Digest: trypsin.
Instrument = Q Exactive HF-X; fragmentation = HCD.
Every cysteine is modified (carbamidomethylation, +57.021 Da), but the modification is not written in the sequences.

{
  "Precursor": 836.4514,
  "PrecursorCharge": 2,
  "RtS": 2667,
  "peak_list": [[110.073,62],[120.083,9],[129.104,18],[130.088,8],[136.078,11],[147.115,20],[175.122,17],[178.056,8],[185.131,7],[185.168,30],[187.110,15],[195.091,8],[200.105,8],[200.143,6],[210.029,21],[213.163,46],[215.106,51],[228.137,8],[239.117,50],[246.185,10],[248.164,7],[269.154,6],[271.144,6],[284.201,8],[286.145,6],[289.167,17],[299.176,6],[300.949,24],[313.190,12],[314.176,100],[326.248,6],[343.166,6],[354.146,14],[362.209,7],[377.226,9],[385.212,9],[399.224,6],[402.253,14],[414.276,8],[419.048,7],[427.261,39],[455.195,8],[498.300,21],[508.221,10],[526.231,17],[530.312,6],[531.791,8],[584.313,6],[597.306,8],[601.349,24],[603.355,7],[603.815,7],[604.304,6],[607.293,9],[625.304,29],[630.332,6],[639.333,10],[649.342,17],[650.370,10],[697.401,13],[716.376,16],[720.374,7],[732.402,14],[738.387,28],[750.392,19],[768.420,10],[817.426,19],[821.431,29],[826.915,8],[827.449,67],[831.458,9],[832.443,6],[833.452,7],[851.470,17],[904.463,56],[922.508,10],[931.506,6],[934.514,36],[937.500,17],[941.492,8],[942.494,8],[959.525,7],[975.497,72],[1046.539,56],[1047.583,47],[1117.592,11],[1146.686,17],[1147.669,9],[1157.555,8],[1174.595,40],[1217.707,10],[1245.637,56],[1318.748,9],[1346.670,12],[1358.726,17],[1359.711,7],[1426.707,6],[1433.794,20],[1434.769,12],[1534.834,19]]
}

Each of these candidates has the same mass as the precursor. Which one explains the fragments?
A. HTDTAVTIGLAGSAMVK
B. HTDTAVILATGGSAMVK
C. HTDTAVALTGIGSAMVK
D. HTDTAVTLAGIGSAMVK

HTDTAVILATGGSAMVK, listed as B.

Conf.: 99%
Assignments: 110.073: imm(H), 129.104: y1-H2O, 130.088: y1-NH3, 147.115: y1, 239.117: b2, 246.185: y2, 284.201: int(AVI), 326.248: int(VIL), 354.146: b3, 377.226: y3, 455.195: b4, 508.221: b5-H2O, 526.231: b5, 531.791: b11-H2O^2, 597.306: a6, 603.815: b13-H2O^2, 607.293: b6-H2O, 625.304: b6, 639.333: b14-H2O^2, 649.342: y7, 720.374: b7-H2O, 738.387: b7, 750.392: y8, 821.431: y9, 827.449: p-H2O^2, 833.452: b8-H2O, 851.470: b8, 922.508: b9, 934.514: y10, 1146.686: y12, 1217.707: y13, 1318.748: y14, 1426.707: b15, 1433.794: y15, 1534.834: y16
Probable second peptide in the scan: DVVIAQAASTDAQINR (2+, m/z 836.45): 175.122: y1, 215.106: b2, 289.167: y2, 314.176: b3, 402.253: y3, 427.261: b4, 498.300: b5, 530.312: y4, 601.349: y5, 697.401: b7, 716.376: y6, 817.426: y7, 904.463: y8, 975.497: y9, 1046.539: y10, 1174.595: y11, 1245.637: y12, 1358.726: y13